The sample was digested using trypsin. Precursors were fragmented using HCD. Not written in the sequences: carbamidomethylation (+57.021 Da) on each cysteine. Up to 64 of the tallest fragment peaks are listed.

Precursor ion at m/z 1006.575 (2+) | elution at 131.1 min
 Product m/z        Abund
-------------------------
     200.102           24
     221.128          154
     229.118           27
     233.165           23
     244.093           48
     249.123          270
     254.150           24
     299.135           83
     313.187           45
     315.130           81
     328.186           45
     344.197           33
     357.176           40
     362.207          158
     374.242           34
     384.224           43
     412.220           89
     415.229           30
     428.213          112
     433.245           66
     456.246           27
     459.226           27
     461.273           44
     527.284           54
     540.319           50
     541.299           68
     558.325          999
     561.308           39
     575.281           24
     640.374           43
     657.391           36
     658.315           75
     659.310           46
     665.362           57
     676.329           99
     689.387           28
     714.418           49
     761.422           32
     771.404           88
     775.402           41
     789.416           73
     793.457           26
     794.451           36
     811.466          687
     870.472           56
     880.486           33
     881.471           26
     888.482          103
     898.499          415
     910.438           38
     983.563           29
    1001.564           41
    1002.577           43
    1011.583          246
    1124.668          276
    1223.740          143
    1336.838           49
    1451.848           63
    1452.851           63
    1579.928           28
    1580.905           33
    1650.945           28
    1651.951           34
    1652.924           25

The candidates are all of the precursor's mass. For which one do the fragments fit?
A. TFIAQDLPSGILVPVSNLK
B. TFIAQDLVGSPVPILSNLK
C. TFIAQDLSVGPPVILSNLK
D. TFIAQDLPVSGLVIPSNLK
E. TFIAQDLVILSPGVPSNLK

Choice E (TFIAQDLVILSPGVPSNLK). Matches among the b and y ions: 14 for A, 15 for B, 13 for C, 14 for D and 20 for E.

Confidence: near certain
Peak labels:
200.102: int AQ
221.128: a2+
229.118: int DL
244.093: int QD
249.123: b2+
254.150: int PGV
299.135: int PSN
313.187: int IAQ
315.130: int AQD
328.186: int DLV
344.197: b3-H2O+
357.176: int QDL
362.207: b3+
374.242: y3+
412.220: int PSNL
415.229: b4-H2O+
428.213: int IAQD
433.245: b4+
456.246: int QDLV
461.273: y4+
540.319: y5-H2O+
541.299: y5-NH3+
558.325: y5+
561.308: b5+
640.374: y6-NH3+
657.391: y6+
658.315: b6-H2O+
659.310: b6-NH3+
676.329: b6+
714.418: y7+
761.422: a7+
771.404: b7-H2O+
789.416: b7+
793.457: y8-H2O+
811.466: y8+
870.472: b8-H2O+
880.486: y9-H2O+
881.471: y9-NH3+
888.482: b8+
898.499: y9+
983.563: b9-H2O+
1001.564: b9+
1011.583: y10+
1124.668: y11+
1223.740: y12+
1451.848: y14+
1452.851: y14+ iso1
1650.945: y16+
1651.951: y16+ iso1